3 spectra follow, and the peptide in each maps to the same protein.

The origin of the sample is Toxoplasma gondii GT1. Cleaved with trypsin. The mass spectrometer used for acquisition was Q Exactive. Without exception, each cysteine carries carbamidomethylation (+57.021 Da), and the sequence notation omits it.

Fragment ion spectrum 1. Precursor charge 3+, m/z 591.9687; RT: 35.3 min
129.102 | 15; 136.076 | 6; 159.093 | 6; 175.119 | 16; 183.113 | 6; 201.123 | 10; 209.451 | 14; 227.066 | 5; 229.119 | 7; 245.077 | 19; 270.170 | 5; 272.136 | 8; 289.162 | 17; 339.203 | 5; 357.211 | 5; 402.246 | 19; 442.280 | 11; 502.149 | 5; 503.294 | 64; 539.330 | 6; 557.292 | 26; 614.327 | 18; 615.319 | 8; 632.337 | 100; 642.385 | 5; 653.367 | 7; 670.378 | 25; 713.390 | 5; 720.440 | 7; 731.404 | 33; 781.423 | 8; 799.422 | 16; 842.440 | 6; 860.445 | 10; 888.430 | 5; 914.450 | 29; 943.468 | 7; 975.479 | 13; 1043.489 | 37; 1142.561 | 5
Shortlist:
#1 KVEAEIEDEVETLNR 0.99
Peak annotations: y1 (175.119); int VE-CO (201.123); int ED-H2O (227.066); int VE (229.119); int ED (245.077); y2-NH3 (272.136); y2 (289.162); b3-H2O (339.203); b3 (357.211); y3 (402.246); y4 (503.294); b5 (557.292); y5-H2O (614.327); y5 (632.337); a6 (642.385); b6 (670.378); y6-H2O (713.390); y6 (731.404); b7 (799.422); y7-H2O (842.440); y7 (860.445); b8 (914.450); y8 (975.479); b9 (1043.489); b10 (1142.561)

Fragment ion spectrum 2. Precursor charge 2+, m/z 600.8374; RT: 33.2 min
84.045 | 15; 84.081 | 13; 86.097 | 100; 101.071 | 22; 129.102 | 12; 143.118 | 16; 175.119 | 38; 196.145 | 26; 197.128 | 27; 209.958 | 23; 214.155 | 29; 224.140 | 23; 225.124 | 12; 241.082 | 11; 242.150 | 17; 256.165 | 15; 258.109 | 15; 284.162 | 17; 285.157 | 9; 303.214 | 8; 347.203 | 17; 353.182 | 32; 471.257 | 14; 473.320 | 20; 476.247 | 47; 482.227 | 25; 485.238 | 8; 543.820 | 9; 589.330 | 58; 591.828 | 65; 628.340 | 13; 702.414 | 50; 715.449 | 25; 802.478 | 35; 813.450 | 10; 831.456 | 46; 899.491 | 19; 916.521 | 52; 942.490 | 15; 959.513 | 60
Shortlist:
#1 QLQELIETAR 0.99
Peak annotations: imm E-H2O (84.045); imm L/I (86.097); a1 (101.071); y1 (175.119); a2 (214.155); b2-H2O (224.140); b2-NH3 (225.124); b2 (242.150); int QE (258.109); y3 (347.203); b3-NH3 (353.182); y8-H2O++ (471.257); y4 (476.247); b4-NH3 (482.227); y5 (589.330); p-H2O++ (591.828); y6 (702.414); y7-H2O (813.450); y7 (831.456); y8-NH3 (942.490); y8 (959.513)

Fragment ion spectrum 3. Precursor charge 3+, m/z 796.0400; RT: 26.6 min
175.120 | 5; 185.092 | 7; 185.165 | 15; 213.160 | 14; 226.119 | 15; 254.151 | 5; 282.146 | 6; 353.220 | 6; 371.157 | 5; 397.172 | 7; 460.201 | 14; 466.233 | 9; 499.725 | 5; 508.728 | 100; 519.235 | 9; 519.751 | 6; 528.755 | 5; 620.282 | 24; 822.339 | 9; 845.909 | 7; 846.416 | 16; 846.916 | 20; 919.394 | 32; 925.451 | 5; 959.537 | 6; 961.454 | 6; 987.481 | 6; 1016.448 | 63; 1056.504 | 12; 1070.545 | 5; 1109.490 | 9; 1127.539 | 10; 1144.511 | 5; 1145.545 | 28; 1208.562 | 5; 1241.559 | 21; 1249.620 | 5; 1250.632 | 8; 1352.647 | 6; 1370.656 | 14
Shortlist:
#1 SPPPSPPPTESAPGAPPSDTPSCR 0.99
Peak annotations: y1 (175.120); b2 (185.092); int APG (226.119); a3 (254.151); b3 (282.146); int PPSD (397.172); y8++ (460.201); b5 (466.233); y9-H2O++ (499.725); y9++ (508.728); y4 (519.235); y5 (620.282); y7 (822.339); y8 (919.394); b10 (987.481); y9 (1016.448); b11-H2O (1056.504); b12-H2O (1127.539); y11 (1144.511); b12 (1145.545); y12 (1241.559); b15-H2O (1352.647); b15 (1370.656)

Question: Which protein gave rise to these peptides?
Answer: subtilisin (TGGT1_204050, S7UVC6).

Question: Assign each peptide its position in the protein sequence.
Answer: KVEAEIEDEVETLNR (60-74), QLQELIETAR (187-196), SPPPSPPPTESAPGAPPSDTPSCR (673-696).

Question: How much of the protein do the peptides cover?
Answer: Of 795 residues, they cover 49 (6%).